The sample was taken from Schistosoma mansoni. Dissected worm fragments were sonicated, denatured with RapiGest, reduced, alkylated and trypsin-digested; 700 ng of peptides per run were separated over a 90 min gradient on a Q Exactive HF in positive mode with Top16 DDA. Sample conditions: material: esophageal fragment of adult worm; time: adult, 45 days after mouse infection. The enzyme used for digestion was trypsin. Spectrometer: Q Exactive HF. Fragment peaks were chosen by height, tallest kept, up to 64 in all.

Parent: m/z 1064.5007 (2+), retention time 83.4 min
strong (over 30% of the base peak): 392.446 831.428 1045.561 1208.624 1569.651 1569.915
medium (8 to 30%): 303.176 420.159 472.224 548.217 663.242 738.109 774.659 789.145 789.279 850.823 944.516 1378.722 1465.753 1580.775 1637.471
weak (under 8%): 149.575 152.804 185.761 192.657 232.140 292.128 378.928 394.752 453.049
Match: C(+39.99)IYQDSGLYTLTAENIAGR (favoured, 70%)
Precursor neutral mass: 2126.987 Da
Interpreted peaks:
232.140 y2
292.128 internal-YQ
303.176 y3
420.159 b3
548.217 b4
663.242 b5
789.279 b7-H2O
831.428 y8
944.516 y9
1045.561 y10
1208.624 y11
1378.722 y13
1465.753 y14
1580.775 y15